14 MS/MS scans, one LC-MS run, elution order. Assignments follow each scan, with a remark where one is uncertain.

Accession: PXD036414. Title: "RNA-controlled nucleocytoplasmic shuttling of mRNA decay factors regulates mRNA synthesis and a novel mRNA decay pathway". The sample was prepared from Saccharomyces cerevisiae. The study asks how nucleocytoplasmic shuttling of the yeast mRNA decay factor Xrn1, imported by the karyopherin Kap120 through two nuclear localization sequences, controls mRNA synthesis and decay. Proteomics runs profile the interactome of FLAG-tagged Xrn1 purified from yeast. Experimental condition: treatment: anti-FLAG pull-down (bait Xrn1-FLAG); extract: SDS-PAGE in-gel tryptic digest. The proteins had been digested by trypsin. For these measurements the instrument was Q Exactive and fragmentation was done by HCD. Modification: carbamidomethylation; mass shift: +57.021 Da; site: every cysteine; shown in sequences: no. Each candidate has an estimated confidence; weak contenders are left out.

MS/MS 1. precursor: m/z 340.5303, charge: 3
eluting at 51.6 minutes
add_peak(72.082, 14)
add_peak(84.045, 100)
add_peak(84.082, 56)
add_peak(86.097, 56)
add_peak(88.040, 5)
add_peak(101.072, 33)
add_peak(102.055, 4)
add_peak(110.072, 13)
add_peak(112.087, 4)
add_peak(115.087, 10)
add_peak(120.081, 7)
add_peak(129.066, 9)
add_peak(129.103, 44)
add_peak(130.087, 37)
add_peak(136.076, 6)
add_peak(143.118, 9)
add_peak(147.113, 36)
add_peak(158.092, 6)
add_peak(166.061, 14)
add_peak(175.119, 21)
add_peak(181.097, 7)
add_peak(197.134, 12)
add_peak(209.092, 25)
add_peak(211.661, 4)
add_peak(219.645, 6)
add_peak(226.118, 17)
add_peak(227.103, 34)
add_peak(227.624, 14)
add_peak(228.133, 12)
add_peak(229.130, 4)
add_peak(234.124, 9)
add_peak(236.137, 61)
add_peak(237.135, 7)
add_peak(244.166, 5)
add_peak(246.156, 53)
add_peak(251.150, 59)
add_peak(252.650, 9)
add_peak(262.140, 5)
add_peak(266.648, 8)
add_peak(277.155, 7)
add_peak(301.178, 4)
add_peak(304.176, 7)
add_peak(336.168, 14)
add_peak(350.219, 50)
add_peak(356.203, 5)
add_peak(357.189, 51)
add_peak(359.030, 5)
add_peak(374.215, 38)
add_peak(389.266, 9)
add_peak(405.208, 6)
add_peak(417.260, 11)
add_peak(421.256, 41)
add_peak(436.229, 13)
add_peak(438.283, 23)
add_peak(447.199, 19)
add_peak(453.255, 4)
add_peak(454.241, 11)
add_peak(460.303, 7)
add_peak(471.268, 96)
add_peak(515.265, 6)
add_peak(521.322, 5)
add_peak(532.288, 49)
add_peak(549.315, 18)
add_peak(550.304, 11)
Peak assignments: {"Imm-V": 72.082, "Imm-Q-17": 84.045, "Imm-L/I": 86.097, "Imm-Q": 101.072, "Imm-H": 110.072, "Imm-R-17": 112.087, "y(1)-17": 158.092, "y(1)": 175.119, "internal-QP": 226.118, "y(4)-17^2": 227.624, "y(2)-17": 229.130, "y(4)^2": 236.137, "internal-HV": 237.135, "y(2)": 246.156, "b(2)": 251.150, "b(5)-17^2": 266.648, "b(3)": 350.219, "y(3)-18": 356.203, "y(3)-17": 357.189, "y(3)": 374.215, "b(4)": 421.256, "internal-HVAQ": 436.229, "y(4)-18": 453.255, "y(4)-17": 454.241, "y(4)": 471.268, "a(5)": 521.322, "b(5)-17": 532.288, "b(5)": 549.315}
Best match: IHVAQPQAR
Est. probability: 99%
Monoisotopic mass: 1018.5672 Da
Residues whose order the peaks leave open: I1-H2

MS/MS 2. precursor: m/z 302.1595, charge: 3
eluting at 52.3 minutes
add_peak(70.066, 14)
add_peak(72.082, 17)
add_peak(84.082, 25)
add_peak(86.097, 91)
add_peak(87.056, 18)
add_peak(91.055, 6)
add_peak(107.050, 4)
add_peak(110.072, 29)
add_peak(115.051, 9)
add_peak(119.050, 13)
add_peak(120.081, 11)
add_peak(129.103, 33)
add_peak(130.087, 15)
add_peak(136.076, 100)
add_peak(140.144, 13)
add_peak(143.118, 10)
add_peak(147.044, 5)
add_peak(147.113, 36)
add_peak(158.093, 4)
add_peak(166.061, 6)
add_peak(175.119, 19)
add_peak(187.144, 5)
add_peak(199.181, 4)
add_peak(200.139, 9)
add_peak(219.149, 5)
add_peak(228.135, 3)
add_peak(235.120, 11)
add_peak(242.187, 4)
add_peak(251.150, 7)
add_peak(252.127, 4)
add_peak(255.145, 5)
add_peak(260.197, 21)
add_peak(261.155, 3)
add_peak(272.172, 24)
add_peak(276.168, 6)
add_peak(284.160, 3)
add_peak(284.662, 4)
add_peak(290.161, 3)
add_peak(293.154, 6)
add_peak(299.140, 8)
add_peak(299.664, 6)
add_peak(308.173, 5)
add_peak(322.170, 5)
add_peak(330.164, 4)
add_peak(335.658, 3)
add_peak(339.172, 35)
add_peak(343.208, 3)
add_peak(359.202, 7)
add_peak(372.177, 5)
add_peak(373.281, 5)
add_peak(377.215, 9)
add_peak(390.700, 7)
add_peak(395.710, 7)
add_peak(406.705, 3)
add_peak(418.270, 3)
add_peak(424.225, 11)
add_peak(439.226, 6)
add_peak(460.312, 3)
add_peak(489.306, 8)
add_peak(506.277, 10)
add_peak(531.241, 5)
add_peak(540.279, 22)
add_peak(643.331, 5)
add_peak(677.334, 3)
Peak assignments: {"Imm-L/I": 86.097, "a(2)": 87.056, "Imm-H": 110.072, "b(2)": 115.051, "Imm-Y": 136.076, "y(1)-17": 158.093, "y(1)": 175.119, "a(3)": 200.139, "b(3)": 228.135, "internal-LH": 251.150, "y(2)": 276.168, "internal-GLH": 308.173, "y(5)-18^2": 330.164, "y(5)^2": 339.172, "y(3)-18": 359.202, "y(3)": 377.215, "y(6)^2": 395.710, "y(7)^2": 424.225, "y(4)": 540.279, "y(5)": 677.334}
Best match: GGLHYTTR
Est. probability: 99%
Monoisotopic mass: 903.4563 Da
Residues whose order the peaks leave open: none

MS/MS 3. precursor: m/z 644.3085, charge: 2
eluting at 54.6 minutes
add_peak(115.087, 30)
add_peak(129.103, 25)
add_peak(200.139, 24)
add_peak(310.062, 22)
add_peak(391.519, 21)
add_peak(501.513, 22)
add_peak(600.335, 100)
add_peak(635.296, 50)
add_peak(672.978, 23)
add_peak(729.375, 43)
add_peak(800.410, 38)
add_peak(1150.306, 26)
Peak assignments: {"a(2)": 115.087, "y(1)-18": 129.103, "y(5)": 600.335, "precursor-18^2": 635.296, "y(6)": 729.375, "y(7)": 800.410}
Best match: AATDEAEPIENK
Est. probability: 90%
Monoisotopic mass: 1286.5990 Da
Residues whose order the peaks leave open: A1-E5, P8-K12

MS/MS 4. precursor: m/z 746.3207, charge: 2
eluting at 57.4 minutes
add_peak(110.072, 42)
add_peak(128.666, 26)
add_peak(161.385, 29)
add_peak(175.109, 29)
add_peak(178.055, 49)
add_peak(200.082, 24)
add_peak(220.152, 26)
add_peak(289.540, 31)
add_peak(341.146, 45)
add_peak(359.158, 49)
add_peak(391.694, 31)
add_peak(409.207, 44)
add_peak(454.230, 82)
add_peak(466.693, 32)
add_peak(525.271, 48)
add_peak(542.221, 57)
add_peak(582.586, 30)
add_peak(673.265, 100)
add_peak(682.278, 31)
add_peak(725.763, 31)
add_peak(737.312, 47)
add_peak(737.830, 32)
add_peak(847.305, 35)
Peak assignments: {"Imm-H": 110.072, "y(3)": 409.207, "b(9)^2": 542.221, "b(11)^2": 673.265, "precursor-18^2": 737.312, "b(7)": 847.305}
Best match: SREDDDEVHFDK
Est. probability: 90%
Monoisotopic mass: 1490.6274 Da
Residues whose order the peaks leave open: S1-E7, V8-H9, F10-D11

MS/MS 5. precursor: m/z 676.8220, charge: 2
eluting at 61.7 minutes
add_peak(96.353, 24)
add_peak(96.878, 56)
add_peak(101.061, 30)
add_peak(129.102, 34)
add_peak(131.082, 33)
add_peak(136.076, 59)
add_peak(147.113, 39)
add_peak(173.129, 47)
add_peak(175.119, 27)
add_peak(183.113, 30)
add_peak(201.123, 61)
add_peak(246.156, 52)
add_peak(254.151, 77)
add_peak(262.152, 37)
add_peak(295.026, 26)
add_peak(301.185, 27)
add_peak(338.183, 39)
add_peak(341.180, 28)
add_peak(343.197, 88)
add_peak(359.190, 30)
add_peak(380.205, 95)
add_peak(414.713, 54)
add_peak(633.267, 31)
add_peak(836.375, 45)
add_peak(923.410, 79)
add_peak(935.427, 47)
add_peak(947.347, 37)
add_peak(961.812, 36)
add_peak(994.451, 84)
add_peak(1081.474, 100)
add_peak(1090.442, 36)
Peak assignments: {"y(1)-18": 129.102, "a(2)": 131.082, "y(1)": 147.113, "b(3)-18": 254.151, "b(4)-18": 341.180, "b(4)": 359.190, "y(7)": 836.375, "y(8)": 923.410, "y(9)": 994.451, "y(10)": 1081.474}
Best match: ASLSASENDM[Oxidation]ALK
Est. probability: 90%
Monoisotopic mass: 1351.6289 Da
Residues whose order the peaks leave open: A1-L3, E7-L12

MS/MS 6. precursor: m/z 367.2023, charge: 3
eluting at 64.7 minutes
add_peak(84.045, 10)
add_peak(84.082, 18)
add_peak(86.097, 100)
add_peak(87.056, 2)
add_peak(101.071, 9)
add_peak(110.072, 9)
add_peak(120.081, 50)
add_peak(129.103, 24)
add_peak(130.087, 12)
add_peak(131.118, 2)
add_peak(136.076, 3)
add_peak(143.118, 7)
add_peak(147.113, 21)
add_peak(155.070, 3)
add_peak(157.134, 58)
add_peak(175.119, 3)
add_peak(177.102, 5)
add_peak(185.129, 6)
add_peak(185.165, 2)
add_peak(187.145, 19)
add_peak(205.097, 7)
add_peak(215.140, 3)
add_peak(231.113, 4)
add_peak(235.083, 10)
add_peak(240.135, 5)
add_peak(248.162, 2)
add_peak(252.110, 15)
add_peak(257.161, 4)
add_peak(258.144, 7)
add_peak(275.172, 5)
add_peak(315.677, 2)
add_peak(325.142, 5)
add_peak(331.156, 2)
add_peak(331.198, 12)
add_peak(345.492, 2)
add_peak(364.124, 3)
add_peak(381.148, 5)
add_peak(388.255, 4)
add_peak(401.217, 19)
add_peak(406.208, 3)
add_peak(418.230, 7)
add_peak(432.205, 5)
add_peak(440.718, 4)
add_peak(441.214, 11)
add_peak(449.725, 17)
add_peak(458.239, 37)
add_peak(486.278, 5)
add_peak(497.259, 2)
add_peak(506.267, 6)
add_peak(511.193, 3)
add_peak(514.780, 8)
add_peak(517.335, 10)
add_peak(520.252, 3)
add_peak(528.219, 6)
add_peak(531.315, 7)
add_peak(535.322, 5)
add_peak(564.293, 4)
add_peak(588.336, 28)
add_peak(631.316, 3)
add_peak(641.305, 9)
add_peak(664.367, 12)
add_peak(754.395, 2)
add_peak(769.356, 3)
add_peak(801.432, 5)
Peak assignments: {"Imm-E-18": 84.045, "Imm-K-17": 84.082, "Imm-L/I": 86.097, "Imm-N": 87.056, "Imm-Q": 101.071, "Imm-H": 110.072, "Imm-F": 120.081, "y(1)-18": 129.103, "y(1)-17": 130.087, "y(1)": 147.113, "a(2)": 157.134, "b(2)": 185.129, "internal-NH": 252.110, "y(2)-18": 257.161, "y(2)-17": 258.144, "y(2)": 275.172, "y(3)": 388.255, "y(6)^2": 401.217, "y(7)-17^2": 449.725, "y(7)^2": 458.239, "y(8)-17^2": 506.267, "y(8)^2": 514.780, "internal-NHEF": 528.219, "y(4)": 535.322, "y(5)": 664.367, "y(6)": 801.432}
Best match: AINHEFLQK
Est. probability: 99%
Monoisotopic mass: 1098.5822 Da
Residues whose order the peaks leave open: none

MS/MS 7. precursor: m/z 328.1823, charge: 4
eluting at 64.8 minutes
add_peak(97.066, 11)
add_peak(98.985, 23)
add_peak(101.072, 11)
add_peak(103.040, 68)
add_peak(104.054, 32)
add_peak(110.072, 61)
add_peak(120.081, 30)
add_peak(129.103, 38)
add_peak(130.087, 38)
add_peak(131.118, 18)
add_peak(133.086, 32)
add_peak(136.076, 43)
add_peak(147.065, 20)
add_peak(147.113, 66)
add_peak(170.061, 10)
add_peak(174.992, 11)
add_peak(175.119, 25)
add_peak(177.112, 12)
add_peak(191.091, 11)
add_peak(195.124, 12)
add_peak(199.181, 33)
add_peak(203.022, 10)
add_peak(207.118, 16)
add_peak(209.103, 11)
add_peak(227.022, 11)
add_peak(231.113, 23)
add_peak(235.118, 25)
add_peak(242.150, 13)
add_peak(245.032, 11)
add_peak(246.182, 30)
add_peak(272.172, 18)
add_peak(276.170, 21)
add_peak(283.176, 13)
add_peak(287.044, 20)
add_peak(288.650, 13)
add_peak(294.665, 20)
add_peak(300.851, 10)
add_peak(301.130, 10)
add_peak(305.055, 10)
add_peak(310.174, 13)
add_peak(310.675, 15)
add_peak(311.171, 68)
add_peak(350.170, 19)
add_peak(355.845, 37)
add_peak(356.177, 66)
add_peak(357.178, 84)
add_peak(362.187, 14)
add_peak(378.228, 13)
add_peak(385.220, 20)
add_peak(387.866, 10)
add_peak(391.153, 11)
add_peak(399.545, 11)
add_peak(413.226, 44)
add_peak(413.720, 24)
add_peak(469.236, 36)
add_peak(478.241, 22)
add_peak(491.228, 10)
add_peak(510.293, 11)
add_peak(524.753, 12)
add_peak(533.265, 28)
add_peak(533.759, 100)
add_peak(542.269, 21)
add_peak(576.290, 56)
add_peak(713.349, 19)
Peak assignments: {"Imm-Q": 101.072, "Imm-H": 110.072, "Imm-Y": 136.076, "y(1)": 175.119, "a(2)": 199.181, "y(3)^2": 207.118, "y(2)": 276.170, "y(4)^2": 288.650, "y(5)^2": 357.178, "y(9)^3": 399.545, "y(3)": 413.226, "y(6)^2": 413.720, "y(7)-18^2": 469.236, "y(7)^2": 478.241, "y(8)-18^2": 533.265, "y(8)-17^2": 533.759, "y(8)^2": 542.269, "y(4)": 576.290, "y(5)": 713.349}
Best match: LLQEIHYHTR
Est. probability: 99%
Monoisotopic mass: 1308.6939 Da
Residues whose order the peaks leave open: none

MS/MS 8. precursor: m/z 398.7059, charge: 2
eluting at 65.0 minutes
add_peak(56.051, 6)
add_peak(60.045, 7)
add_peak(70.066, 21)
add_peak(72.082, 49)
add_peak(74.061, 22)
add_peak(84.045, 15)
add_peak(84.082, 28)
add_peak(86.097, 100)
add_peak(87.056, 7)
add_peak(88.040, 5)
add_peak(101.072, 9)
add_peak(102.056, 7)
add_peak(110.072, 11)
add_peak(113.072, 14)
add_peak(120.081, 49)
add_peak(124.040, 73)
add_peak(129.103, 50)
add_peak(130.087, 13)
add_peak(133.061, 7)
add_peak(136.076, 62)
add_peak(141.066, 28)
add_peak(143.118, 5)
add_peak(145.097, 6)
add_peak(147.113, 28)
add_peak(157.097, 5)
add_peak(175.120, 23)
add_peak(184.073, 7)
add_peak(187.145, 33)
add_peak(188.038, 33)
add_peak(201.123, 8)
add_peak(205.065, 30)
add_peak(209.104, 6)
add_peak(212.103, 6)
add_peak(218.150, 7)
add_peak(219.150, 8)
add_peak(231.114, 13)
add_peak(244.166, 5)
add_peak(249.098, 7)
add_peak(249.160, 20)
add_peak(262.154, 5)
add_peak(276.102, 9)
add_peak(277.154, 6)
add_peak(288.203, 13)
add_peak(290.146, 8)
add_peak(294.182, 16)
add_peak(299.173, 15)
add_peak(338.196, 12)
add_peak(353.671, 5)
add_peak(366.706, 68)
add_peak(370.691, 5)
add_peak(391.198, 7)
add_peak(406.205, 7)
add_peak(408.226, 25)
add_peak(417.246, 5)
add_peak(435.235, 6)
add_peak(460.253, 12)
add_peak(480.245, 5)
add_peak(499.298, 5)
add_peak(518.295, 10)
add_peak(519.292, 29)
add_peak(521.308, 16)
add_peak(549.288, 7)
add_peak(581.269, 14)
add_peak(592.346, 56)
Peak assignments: {"Imm-K-17": 84.082, "Imm-L/I": 86.097, "Imm-N": 87.056, "Imm-F": 120.081, "y(1)-18": 129.103, "y(1)-17": 130.087, "b(2)-64": 141.066, "y(1)": 147.113, "b(2)": 205.065, "b(3)-64": 212.103, "b(3)": 276.102, "y(2)-17": 277.154, "y(2)": 294.182, "internal-AIN": 299.173, "precursor-64^2": 366.706, "y(3)-17": 391.198, "y(3)": 408.226, "y(4)": 521.308, "y(5)": 592.346}
Best match: GM[Oxidation]AINFK
Est. probability: 99%
Monoisotopic mass: 795.3949 Da
Residues whose order the peaks leave open: G1-M2

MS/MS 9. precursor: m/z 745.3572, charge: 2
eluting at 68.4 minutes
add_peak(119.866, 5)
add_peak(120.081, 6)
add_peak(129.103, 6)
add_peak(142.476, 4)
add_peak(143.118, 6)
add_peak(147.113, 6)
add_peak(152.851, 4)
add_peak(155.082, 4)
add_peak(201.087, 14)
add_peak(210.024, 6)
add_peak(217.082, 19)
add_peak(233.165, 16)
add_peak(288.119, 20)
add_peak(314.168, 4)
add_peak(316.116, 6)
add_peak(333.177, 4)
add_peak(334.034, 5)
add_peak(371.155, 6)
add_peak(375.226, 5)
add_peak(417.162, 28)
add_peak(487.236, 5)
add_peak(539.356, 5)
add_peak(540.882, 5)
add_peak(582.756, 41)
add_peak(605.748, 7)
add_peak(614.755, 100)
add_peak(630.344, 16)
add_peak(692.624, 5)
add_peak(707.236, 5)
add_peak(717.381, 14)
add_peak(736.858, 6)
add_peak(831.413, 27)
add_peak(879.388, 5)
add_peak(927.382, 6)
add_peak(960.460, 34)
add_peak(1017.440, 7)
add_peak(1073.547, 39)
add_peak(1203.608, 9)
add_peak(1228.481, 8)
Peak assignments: {"y(1)-18": 129.103, "y(1)": 147.113, "b(2)": 217.082, "b(3)": 288.119, "internal-DAE": 316.116, "internal-PASD": 371.155, "y(3)": 375.226, "b(4)": 417.162, "y(6)": 630.344, "y(7)": 717.381, "y(8)": 831.413, "y(9)": 960.460, "y(10)": 1073.547}
Best match: TDAEIENSPASDLK
Est. probability: 99%
Monoisotopic mass: 1488.6944 Da
Residues whose order the peaks leave open: T1-D2, P9-S11, D12-L13

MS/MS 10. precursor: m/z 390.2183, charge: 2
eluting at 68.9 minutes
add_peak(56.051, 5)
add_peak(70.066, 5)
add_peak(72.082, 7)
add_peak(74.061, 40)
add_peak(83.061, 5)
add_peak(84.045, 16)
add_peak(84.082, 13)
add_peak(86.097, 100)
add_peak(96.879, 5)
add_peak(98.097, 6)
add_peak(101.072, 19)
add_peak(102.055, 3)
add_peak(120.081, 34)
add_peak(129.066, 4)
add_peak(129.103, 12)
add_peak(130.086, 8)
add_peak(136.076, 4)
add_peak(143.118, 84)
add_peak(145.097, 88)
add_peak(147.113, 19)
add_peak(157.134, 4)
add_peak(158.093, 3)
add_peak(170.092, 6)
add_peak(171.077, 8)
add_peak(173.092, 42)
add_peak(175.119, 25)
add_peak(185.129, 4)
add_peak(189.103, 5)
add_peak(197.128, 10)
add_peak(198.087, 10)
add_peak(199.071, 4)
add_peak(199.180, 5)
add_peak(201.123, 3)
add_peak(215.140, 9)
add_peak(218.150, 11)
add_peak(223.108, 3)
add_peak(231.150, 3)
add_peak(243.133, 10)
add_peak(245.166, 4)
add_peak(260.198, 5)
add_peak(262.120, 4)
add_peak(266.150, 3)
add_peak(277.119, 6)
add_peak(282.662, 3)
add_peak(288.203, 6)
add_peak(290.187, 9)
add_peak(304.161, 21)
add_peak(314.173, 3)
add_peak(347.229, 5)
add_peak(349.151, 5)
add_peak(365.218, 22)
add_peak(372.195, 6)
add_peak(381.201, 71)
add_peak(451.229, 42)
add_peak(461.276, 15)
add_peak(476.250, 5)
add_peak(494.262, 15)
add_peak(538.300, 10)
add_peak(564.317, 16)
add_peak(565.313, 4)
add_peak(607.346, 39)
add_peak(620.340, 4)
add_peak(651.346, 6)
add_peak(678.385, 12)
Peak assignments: {"a(1)": 74.061, "Imm-E-18": 84.045, "Imm-K-17": 84.082, "Imm-L/I": 86.097, "Imm-E": 102.055, "Imm-F": 120.081, "y(1)-18": 129.103, "y(1)-17": 130.086, "a(2)": 145.097, "y(1)": 147.113, "internal-AL-28": 157.134, "b(2)": 173.092, "internal-AL": 185.129, "y(2)-17": 201.123, "internal-LE-28": 215.140, "y(2)": 218.150, "internal-LE": 243.133, "internal-EF": 277.119, "internal-ALE": 314.173, "y(3)": 365.218, "y(4)-18": 476.250, "y(4)": 494.262, "y(5)": 607.346, "y(6)": 678.385}
Best match: TALEFAK
Est. probability: 99%
Monoisotopic mass: 778.4225 Da
Residues whose order the peaks leave open: none

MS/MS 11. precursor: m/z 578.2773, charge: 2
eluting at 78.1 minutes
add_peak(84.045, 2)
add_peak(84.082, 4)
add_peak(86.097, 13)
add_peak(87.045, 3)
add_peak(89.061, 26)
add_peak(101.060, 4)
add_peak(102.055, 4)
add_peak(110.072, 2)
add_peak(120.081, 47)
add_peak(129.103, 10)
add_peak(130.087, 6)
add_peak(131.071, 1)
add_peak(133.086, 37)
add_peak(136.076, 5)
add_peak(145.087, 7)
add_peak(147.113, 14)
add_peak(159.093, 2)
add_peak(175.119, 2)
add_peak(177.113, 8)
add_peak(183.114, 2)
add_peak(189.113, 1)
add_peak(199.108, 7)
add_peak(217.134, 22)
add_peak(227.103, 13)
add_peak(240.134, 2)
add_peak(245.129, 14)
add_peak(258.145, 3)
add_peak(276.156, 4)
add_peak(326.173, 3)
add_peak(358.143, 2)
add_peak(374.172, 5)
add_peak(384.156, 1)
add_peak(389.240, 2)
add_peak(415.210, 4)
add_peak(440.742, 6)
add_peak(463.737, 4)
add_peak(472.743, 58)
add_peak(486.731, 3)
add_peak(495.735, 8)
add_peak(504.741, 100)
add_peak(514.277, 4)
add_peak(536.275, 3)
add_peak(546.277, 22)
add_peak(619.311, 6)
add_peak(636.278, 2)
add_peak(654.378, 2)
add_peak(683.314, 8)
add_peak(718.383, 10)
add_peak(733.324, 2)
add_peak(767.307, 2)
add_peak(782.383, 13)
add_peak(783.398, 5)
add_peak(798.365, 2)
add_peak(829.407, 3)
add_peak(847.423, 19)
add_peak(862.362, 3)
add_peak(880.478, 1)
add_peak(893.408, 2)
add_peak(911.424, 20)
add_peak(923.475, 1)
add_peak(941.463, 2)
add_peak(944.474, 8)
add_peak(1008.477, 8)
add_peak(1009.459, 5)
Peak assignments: {"Imm-E-18": 84.045, "Imm-K-17": 84.082, "Imm-L/I": 86.097, "Imm-E": 102.055, "Imm-F": 120.081, "y(1)-18": 129.103, "y(1)-17": 130.087, "y(1)": 147.113, "internal-PE-28": 199.108, "a(2)": 217.134, "internal-PE": 227.103, "b(2)": 245.129, "y(2)-18": 258.145, "y(2)": 276.156, "internal-PEV": 326.173, "b(3)": 374.172, "y(3)": 389.240, "y(8)-64^2": 472.743, "y(8)-18^2": 495.735, "y(8)^2": 504.741, "y(4)": 536.275, "precursor-64^2": 546.277, "y(5)-64": 619.311, "y(5)": 683.314, "y(6)-64": 718.383, "internal-PEVM[Oxidation]M[Oxidation]L": 733.324, "b(6)": 767.307, "y(6)": 782.383, "y(7)-64": 847.423, "y(7)-18": 893.408, "y(7)": 911.424, "y(8)-64": 944.474, "y(8)": 1008.477}
Best match: FPEVM[Oxidation]M[Oxidation]LEK
Est. probability: 99%
Monoisotopic mass: 1154.5352 Da
Residues whose order the peaks leave open: none

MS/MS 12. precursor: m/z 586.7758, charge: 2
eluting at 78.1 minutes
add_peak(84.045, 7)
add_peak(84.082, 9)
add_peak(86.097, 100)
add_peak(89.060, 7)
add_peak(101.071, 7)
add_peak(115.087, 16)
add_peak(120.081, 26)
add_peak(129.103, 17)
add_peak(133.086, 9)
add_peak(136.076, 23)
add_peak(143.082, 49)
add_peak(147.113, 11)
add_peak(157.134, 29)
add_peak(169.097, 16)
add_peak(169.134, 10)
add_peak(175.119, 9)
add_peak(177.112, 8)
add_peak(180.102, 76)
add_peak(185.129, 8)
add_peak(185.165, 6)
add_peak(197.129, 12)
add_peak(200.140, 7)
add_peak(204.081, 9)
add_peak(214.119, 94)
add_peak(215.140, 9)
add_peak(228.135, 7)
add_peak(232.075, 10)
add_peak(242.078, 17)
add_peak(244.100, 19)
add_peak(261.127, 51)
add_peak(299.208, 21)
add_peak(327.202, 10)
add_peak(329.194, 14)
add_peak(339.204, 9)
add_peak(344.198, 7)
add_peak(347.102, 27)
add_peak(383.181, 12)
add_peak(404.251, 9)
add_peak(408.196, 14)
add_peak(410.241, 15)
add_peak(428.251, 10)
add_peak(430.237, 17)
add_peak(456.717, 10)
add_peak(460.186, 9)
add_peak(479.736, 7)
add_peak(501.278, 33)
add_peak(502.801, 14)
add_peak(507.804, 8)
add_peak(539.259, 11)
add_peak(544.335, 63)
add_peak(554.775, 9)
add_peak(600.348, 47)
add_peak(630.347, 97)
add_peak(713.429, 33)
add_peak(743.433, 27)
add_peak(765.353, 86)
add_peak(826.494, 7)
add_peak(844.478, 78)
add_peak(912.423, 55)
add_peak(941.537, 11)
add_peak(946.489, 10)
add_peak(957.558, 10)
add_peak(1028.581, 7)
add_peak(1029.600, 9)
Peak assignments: {"Imm-E-18": 84.045, "Imm-L/I": 86.097, "Imm-F": 120.081, "Imm-Y": 136.076, "y(1)": 175.119, "b(2)-64": 197.129, "b(2)": 261.127, "b(3)-64": 344.198, "y(7)^2": 383.181, "b(3)": 408.196, "y(8)^2": 456.717, "y(5)": 539.259, "precursor-64^2": 554.775, "y(7)": 765.353, "y(8)": 912.423}
Best match: LM[Oxidation]FPEGSGYR
Est. probability: 90%
Monoisotopic mass: 1171.5332 Da
Residues whose order the peaks leave open: L1-M2, P4-E5, G6-Y9
Likely co-fragmented peptide: AAAITLPEGTVK, charge 2, m/z 585.84; its peaks: b(2) 143.082, y(1) 147.113, b(3) 214.119, b(4) 327.202, y(4) 404.251, b(5) 428.251, y(6) 630.347, y(7) 743.433, y(8) 844.478, y(9) 957.558

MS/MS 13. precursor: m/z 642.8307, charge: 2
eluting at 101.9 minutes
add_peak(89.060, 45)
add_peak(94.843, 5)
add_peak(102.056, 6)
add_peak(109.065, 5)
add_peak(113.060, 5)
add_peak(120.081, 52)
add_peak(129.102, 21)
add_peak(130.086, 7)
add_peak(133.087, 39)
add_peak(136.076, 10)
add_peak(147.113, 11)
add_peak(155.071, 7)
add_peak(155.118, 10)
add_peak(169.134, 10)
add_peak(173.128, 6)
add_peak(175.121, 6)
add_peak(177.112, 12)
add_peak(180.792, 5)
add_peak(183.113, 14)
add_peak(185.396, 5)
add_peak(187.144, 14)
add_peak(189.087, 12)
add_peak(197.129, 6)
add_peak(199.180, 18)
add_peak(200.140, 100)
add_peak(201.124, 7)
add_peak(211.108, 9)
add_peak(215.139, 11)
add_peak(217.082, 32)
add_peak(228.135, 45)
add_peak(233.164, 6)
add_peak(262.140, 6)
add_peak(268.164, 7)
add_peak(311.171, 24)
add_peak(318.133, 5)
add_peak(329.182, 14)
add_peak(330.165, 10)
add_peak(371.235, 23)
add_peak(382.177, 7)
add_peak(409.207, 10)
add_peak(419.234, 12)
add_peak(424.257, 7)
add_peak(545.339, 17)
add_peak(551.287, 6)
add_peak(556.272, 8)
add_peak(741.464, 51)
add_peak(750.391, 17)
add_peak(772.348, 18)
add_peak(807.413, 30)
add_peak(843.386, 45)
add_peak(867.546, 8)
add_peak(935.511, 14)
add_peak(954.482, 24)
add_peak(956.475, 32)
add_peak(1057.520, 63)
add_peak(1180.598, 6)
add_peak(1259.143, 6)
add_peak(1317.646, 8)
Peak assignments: {"Imm-E": 102.056, "Imm-F": 120.081, "y(1)-18": 129.102, "y(1)-17": 130.086, "y(1)": 147.113, "internal-LT-28": 187.144, "internal-ES-28": 189.087, "internal-LT-18": 197.129, "a(2)": 200.140, "b(2)-17": 211.108, "internal-LT": 215.139, "internal-ES": 217.082, "b(2)": 228.135, "y(2)": 262.140, "b(3)-18": 311.171, "b(3)": 329.182, "internal-SFF": 382.177, "y(3)": 409.207, "b(4)-18": 424.257, "y(4)": 556.272, "y(6)": 772.348, "y(7)": 843.386, "y(8)": 956.475, "y(9)": 1057.520}
Best match: NLTLAESFFDK
Est. probability: 99%
Monoisotopic mass: 1283.6398 Da
Residues whose order the peaks leave open: N1-L2, E6-S7

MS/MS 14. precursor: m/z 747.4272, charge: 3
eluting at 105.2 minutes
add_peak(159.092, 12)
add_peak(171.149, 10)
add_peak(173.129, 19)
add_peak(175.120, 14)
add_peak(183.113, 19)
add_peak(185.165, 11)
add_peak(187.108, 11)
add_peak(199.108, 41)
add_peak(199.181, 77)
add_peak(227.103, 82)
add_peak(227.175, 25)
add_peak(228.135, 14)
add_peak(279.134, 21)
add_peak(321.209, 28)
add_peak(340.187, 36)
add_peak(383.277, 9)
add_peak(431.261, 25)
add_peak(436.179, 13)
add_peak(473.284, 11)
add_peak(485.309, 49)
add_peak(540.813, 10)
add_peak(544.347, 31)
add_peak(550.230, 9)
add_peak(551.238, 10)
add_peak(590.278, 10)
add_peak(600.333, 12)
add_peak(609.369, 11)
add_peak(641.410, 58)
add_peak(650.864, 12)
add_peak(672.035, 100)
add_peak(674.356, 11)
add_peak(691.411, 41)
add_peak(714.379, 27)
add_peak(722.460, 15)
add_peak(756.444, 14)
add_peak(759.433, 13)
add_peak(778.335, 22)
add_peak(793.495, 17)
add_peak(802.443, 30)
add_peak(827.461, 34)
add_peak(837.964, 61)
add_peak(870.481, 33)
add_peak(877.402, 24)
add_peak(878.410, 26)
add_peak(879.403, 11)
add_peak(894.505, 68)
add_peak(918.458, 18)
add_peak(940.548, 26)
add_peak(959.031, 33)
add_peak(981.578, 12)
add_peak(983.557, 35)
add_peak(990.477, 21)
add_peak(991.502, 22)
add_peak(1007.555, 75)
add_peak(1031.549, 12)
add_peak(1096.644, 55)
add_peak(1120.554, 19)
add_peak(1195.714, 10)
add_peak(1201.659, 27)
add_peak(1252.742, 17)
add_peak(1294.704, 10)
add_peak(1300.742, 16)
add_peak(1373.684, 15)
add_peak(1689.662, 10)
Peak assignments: -
Best match: unassigned